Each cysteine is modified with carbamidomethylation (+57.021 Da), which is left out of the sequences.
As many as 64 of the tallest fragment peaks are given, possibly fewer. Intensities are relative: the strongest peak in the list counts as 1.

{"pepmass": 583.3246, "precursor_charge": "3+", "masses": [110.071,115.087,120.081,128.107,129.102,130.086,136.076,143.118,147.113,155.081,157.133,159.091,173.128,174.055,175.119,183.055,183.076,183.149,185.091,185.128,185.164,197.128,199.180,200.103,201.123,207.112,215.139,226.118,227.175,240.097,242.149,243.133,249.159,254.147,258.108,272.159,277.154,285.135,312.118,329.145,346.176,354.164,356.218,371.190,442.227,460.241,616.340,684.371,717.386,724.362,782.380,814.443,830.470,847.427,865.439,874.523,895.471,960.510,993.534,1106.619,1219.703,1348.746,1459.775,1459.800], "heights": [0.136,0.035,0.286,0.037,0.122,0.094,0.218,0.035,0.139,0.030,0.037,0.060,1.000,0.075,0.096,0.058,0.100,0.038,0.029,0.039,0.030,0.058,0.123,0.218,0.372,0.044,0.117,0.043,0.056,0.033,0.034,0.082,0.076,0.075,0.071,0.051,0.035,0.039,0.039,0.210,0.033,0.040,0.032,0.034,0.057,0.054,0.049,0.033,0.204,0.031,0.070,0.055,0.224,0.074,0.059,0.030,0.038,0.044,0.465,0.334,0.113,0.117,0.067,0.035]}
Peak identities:
173.128	a2
993.534	y8
201.123	b2
1106.619	y9
830.470	y7
200.103	internal-AQ
136.076	imm. Y
329.145	internal-AQE
717.386	y6
147.113	y1
199.180	internal-IL-CO
129.102	y1-H2O
1348.746	y11
215.139	internal-IT
1219.703	y10
130.086	y1-NH3
243.133	internal-EI
249.159	internal-LY-CO
254.147	b3-H2O
258.108	internal-QE
1459.775	y12-NH3
197.128	internal-IT-H2O
442.227	y4-H2O
227.175	internal-IL
460.241	y4
272.159	b3
616.340	y5
185.128	internal-LA
157.133	internal-LA-CO
277.154	internal-LY
371.190	internal-QEI
240.097	internal-QE-H2O
356.218	internal-EIL
Best match: SLAQEILYITRPTDK, probability 99%
Formula: C78H130N20O25
Calculated monoisotopic mass: 1746.9516 Da
Explained intensity: 74%
Cleavages seen: 11 of 14
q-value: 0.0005

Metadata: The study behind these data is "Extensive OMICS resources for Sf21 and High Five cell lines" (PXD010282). Species in the dataset: Spodoptera frugiperda and Trichoplusia ni. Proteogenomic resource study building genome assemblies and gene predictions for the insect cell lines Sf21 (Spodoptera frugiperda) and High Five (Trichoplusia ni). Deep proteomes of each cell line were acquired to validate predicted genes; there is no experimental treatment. Experimental condition: strain: Sf21; material: cells; extract: tryptic peptides, high pH reversed-phase prefractionated; method: MaxQuant Andromeda peak list, HCD FTMS. Digestion of the proteins employed trypsin. Fragment m/z values are singly charged equivalents where a charge could be assigned, and as recorded otherwise.